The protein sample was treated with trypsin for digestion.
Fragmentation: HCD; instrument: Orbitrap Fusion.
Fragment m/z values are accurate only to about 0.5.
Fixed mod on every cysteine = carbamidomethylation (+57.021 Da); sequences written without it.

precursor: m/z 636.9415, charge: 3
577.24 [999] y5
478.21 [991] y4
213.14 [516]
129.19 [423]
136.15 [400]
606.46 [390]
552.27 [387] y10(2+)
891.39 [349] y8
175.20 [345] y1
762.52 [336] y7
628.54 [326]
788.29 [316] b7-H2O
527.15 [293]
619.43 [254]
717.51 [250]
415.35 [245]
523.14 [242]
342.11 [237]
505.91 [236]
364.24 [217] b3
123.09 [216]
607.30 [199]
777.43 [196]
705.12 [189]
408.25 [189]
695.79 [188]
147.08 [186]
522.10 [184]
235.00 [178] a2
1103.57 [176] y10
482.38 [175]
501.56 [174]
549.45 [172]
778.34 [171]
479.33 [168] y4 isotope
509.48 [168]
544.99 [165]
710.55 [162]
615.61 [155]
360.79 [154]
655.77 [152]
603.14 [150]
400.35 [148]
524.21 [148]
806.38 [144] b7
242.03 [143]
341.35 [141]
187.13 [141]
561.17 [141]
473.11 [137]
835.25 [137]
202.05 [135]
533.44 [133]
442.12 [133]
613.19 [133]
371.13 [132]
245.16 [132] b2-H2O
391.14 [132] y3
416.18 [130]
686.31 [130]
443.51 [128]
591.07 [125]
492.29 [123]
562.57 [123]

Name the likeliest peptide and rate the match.
MMTGQEQPDEGQVSSER (almost certain)

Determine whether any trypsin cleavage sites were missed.
Zero.

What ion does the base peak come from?
It is y5 at m/z 577.24: the last 5 residues (VSSER), charge 1+.

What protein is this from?
Probable ATP-binding protein YbiT (BK022_03250, A0A1S1PCQ2), residues 46 to 62 (other genes whose proteins hold it: 1).